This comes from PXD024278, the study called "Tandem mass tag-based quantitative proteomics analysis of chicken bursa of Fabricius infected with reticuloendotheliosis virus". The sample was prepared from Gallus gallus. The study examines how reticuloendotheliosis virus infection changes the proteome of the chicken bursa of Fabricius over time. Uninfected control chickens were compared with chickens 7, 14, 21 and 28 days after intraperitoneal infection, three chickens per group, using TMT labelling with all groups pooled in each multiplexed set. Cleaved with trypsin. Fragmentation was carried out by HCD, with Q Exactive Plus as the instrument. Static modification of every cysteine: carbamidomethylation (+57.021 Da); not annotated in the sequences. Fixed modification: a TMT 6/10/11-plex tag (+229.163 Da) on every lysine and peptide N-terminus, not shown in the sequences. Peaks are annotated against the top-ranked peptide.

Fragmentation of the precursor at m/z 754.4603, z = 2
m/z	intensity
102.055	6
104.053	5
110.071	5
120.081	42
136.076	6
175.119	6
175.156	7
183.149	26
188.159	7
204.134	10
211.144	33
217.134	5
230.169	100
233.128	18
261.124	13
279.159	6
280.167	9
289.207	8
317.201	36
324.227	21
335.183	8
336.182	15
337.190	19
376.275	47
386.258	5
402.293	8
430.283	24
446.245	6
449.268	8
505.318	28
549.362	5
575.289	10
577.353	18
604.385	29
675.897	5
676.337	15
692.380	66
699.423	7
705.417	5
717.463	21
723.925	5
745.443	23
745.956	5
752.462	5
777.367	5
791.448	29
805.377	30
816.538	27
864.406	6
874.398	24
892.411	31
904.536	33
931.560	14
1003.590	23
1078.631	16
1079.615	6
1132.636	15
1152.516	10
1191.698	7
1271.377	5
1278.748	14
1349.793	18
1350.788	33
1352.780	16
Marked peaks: 376.28 is y1+ +K, 505.32 is y2+ +E, 604.39 is y3+ +V, 717.46 is y4+ +L, 816.54 is y5+ +V, 931.56 is y6+ +D, 1078.63 is y7+ +F, 1191.70 is y8+ +L, 317.20 is b1+ +S, 430.28 is b2+ +L, 577.35 is b3+ +F, 692.38 is b4+ +D, 791.45 is b5+ +V, 904.54 is b6+ +L, 1003.59 is b7+ +V, 1132.64 is b8+ +E, 289.21 is a1+, 402.29 is a2+, 549.36 is a3+, 745.44 is parent-H2O++, 745.96 is parent-NH3++, 102.06 is Imm-E, 120.08 is Imm-F, 230.17 is intact tag
Peptide: SLFDVLVEK (99%)
Mods: only the fixed ones
Molecular formula: C65[13C]8H120N12[15N]2O19
Calculated monoisotopic mass: 1506.9063 Da
Bonds covered: 8 of 8
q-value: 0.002
Protein match: SRSF protein kinase 2 (SRPK2, A0A8V0Y823)
Taxon: Gallus gallus
Precursor neutral mass: 1506.906 Da
Specificity: one end was not made by the enzyme